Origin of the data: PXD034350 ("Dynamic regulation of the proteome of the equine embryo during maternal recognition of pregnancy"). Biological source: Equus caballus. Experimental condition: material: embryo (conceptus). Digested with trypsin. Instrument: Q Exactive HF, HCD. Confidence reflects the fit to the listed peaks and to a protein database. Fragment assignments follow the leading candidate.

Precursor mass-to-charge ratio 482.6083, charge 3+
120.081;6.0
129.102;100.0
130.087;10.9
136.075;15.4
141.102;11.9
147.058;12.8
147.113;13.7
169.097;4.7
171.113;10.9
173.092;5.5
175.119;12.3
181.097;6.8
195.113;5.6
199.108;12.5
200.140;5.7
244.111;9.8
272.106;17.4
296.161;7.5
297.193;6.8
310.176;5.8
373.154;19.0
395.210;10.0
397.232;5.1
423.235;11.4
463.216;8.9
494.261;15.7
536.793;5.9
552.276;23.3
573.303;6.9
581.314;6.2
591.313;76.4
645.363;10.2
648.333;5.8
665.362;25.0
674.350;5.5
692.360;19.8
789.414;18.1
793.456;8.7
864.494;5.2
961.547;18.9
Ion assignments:
- y1, 175.119
- y3, 423.235
- y4, 552.276
- y5, 665.362
- y6, 793.456
- y6++, 397.232
- y7, 864.494
- y8, 961.547
- y10++, 581.314
- y11++, 645.363
- y5-NH3, 648.333
- y9-H2O++, 536.793
- a1, 129.102
- PA-CO internal, 141.102
- PA internal, 169.097
- KA internal, 200.140
- PAK internal, 297.193
- Imm-F, 120.081
Peptide matches:
* [Carbamidomethyl]-VKAEPAKIETFR 0.85
Calculated monoisotopic mass: 1444.8038 Da | Bond coverage: 9 of 11